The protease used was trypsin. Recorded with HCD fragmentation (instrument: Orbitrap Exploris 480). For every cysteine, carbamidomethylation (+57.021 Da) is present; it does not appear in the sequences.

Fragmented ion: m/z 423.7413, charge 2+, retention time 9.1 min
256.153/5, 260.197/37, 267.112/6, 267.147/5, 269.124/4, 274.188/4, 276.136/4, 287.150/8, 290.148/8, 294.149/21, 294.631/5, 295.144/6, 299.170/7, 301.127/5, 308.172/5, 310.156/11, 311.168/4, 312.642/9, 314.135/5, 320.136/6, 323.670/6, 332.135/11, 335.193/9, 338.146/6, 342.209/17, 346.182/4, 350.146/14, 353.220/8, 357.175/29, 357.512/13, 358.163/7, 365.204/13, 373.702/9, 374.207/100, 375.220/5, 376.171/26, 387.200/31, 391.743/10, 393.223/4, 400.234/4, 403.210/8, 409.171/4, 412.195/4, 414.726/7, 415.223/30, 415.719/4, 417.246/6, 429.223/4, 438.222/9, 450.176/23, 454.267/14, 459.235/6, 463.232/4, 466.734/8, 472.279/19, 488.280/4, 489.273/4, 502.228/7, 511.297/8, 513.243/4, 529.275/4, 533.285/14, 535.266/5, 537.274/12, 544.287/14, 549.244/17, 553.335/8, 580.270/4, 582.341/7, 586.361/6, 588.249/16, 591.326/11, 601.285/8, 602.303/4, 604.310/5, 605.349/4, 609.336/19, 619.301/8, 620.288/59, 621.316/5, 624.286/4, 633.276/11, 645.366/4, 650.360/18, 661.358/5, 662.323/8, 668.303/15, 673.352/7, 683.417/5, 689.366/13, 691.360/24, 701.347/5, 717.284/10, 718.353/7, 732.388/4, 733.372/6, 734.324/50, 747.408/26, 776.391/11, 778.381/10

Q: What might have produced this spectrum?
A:
1. VPLKDM(ox)K - near certain

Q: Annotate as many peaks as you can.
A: 294.149 y2 | 409.171 y3 | 537.274 y4 | 650.360 y5 | 747.408 y6 | 374.207 y6²⁺ | 553.335 b5 | 276.136 y2-H2O | 586.361 y5-CH4SO | 342.209 y6-CH4SO²⁺ | 365.204 y6-H2O²⁺ | 391.743 p-CH4SO²⁺ | 454.267 int. PLKD
Probable second peptide in the scan: INAVCDR/2 at m/z 424.21, with 290.148 y2 | 299.170 b3 | 450.176 y3 | 549.244 y4 | 734.324 y6